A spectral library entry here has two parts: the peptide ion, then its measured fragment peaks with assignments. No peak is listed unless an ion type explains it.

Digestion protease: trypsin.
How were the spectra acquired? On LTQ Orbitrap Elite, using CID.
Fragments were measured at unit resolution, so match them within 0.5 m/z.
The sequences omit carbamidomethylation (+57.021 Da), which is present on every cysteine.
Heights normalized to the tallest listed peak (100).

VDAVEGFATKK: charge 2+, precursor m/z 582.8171
187.1 (5) a2
215.1 (20) b2
286.1 (29) b3
357.1 (10) a4
381.9 (10) y7-H2O²⁺
385.2 (5) b4
440.4 (11) y8²⁺
447.2 (11) y4
475.9 (99) y9²⁺
514.3 (6) b5
524.4 (5) y10-H2O²⁺
533.4 (58) y10²⁺
594.3 (7) y5
651.4 (69) y6
652.4 (21) y6 13C
762.4 (17) y7-H2O
763.3 (9) y7-H2O 13C
780.4 (100) y7
781.5 (34) y7 13C
879.4 (24) y8
880.5 (9) y8 13C
950.5 (21) y9
951.6 (11) y9 13C
1065.6 (5) y10
Match confidence: 0.99

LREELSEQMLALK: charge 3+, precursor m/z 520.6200
331.2 (62) y3
420.2 (47) b7-H2O²⁺
429.1 (63) b7²⁺
444.2 (50) y4
451.5 (48) y8-H2O²⁺
460.3 (50) y8²⁺
484.3 (38) b8-H2O²⁺
493.3 (88) b8²⁺
528.3 (31) b4
558.9 (56) b9²⁺
575.3 (100) y5
615.4 (56) b10²⁺
641.4 (71) b5
642.4 (31) b5 13C
650.7 (69) b11²⁺
703.4 (84) y6
707.2 (59) b12²⁺
728.4 (43) b6
Match confidence: 0.99